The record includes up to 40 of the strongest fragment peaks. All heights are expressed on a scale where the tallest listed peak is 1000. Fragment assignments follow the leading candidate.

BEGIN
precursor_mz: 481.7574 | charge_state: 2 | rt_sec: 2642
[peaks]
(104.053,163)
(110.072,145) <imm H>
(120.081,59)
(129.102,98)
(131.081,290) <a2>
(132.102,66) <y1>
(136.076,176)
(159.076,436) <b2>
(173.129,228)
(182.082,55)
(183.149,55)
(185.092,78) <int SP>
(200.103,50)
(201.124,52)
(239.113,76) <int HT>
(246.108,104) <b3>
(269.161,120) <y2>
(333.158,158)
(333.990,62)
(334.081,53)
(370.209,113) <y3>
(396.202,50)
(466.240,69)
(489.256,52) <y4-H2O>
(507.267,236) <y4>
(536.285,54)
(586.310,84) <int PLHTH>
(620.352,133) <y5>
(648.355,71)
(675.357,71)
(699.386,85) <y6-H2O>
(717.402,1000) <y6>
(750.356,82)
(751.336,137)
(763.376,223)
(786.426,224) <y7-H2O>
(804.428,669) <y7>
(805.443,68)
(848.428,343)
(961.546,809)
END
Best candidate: SASPLHTHL [near certain, 99%]
Calculated monoisotopic mass: 961.4981 Da; Bonds covered: 7 of 8; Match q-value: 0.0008; Organism: Homo sapiens; Neutral mass: 961.500 Da; Order not shown by the fragments: S1-A2

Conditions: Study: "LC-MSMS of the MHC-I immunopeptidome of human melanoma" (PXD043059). The analysed material came from Homo sapiens. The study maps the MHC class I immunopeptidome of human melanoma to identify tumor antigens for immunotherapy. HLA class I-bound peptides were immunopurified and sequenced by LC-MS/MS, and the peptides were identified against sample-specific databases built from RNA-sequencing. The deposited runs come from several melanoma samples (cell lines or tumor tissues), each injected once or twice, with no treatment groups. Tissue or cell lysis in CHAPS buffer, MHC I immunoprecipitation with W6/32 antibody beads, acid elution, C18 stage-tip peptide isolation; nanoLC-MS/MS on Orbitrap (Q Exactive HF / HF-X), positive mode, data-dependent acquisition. Sample details: extract: MHC class I immunoprecipitated peptides. No protease was used to prepare these peptides.